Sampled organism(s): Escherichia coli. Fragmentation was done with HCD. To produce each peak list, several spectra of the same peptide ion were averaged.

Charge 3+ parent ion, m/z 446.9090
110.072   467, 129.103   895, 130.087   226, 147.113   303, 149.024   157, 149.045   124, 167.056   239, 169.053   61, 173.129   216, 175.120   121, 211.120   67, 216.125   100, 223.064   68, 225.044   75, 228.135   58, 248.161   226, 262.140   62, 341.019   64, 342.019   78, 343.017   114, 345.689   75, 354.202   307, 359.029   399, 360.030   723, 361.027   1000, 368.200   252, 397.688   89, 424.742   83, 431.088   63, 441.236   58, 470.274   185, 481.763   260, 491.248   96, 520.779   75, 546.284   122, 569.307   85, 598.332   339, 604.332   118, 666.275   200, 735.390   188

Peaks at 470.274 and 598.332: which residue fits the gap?
It works out to 128.058, which fits glutamine (Q) (residue mass 128.059).

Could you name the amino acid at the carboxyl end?
Lysine, K.

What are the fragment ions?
[(147.113, "y(1) +K"), (248.161, "y(2) +T"), (491.248, "y(4) +NE"), (604.332, "y(5) +L"), (470.274, "b(4)"), (598.332, "b(5) +Q"), (735.390, "b(6) +H"), (368.200, "b(6)++"), (424.742, "b(7)++ +L"), (481.763, "b(8)++ +N"), (546.284, "b(9)++ +E"), (129.103, "y(1)-H2O"), (130.087, "y(1)-NH3"), (211.120, "b(2)-NH3"), (441.236, "parent-NH3+++"), (110.072, "immonium H")]

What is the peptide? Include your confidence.
ARIEQHLNETK (confident)